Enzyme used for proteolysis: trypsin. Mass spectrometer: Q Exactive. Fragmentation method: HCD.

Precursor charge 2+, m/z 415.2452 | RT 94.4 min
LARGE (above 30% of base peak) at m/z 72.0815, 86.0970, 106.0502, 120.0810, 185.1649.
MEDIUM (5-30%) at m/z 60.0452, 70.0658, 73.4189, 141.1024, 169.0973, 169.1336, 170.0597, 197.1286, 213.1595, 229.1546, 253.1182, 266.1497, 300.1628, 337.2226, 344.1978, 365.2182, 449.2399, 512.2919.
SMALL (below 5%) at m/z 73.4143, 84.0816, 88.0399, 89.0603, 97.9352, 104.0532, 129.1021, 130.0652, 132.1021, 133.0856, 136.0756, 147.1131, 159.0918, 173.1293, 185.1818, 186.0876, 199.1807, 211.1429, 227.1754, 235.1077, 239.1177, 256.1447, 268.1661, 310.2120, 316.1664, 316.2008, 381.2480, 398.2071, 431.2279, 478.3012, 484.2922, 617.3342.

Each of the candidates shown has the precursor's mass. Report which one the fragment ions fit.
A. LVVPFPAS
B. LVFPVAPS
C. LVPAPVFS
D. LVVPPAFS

C, LVPAPVFS. b and y ion matches: 3 for A, 3 for B, 8 for C and 4 for D.

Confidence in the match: 98%
Ion assignments: Imm-S 60.0452, Imm-P 70.0658, Imm-V 72.0815, Imm-L/I 86.0970, y1-H2O 88.0399, y1 106.0502, Imm-F 120.0810, internal-PA-CO 141.1024, internal-PA 169.0973, internal-VP-CO 169.1336, a2 185.1649, internal-VP 197.1286, b2 213.1595, y2-H2O 235.1077, y2 253.1182, internal-PAP 266.1497, internal-VPA 268.1661, b3 310.2120, internal-PVF 344.1978, internal-VPAP 365.2182, b4 381.2480, y4-H2O 431.2279, y4 449.2399, b5 478.3012, y6 617.3342